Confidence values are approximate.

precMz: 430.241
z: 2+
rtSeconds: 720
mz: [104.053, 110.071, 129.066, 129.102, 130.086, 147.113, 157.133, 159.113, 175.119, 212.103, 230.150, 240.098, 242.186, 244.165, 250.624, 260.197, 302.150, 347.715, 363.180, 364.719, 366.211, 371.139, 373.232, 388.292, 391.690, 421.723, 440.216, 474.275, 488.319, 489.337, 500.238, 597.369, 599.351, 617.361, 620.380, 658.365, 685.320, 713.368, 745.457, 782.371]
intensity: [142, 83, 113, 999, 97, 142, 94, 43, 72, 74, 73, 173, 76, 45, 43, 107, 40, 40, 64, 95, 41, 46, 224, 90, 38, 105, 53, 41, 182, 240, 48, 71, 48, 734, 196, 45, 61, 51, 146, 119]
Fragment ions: 147.113 (y1+), 260.197 (y2+), 388.292 (y3+), 489.337 (y4+), 620.380 (y5+), 240.098 (b2+), 371.139 (b3+), 713.368 (b6+), 129.102 (y1-H2O+), 130.086 (y1-NH3+), 242.186 (y2-H2O+), 366.211 (y6-NH3++), 212.103 (a2+), 421.723 (prec-NH3++), 474.275 (int MTKL), 104.053 (immonium M)
ID: [-17.0265]-QQMTKLK
Est. probability: 99%
Modified residues: cyclisation to pyroglutamate on the N-terminus
Chemical formula: C37H66N10O11S
Cleavages seen: 5 of 6
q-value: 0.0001
Source protein: Large ribosomal subunit protein uL13 (rplM, B2URH4)
Residues the ladder does not order: Q1-Q2
Further peaks fit a co-eluting peptide: ALEKRPFPPGQHGMR (4+), giving 175.119 (y1+), 363.180 (y3+), 500.238 (y4+), 685.320 (y6+), 782.371 (y7+)

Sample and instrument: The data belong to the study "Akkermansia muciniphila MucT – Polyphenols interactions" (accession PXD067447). The sample originates from Akkermansia muciniphila ATCC BAA-835. The sample: strain: MucT (ATCC BAA-835); material: cells; medium: basal medium; treatment: vehicle control; time: 21 h. Proteins were subjected to digestion with trypsin. The spectra come from Orbitrap Exploris 480, and fragmentation was by HCD.